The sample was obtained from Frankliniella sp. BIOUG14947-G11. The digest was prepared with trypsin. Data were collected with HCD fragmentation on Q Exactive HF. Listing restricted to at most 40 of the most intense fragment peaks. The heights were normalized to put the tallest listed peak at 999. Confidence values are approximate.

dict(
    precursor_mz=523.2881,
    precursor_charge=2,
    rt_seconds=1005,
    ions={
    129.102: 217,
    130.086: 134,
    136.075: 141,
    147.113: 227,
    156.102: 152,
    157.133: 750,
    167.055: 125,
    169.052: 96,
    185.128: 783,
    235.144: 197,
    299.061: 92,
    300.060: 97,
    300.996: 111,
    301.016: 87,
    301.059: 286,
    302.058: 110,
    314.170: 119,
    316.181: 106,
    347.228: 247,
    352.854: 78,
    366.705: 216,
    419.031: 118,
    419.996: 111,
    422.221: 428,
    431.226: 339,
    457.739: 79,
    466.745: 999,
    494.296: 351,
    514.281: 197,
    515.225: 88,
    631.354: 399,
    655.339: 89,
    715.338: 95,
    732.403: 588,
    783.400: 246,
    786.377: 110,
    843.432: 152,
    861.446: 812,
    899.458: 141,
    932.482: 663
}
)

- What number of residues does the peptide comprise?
  Number of residues: 8.

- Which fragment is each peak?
  129.102 = y1-H2O, 130.086 = y1-NH3, 147.113 = y1, 157.133 = a2, 185.128 = b2, 314.170 = b3, 316.181 = y4++, 347.228 = y2, 366.705 = y5++, 422.221 = y6-H2O++, 431.226 = y6++, 457.739 = y7-H2O++, 466.745 = y7++, 494.296 = y3, 514.281 = parent-H2O++, 515.225 = int ETHF, 631.354 = y4, 732.403 = y5, 843.432 = y6-H2O, 861.446 = y6, 899.458 = b7, 932.482 = y7

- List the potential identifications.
  LAETHFK[+72.0211]K
Estimated confidence: probable, 90%

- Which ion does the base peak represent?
  m/z 466.745 is labelled y7++, which refers to the last 7 residues (AETHFKK), charge 2+.

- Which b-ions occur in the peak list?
  b2, b3 and b7.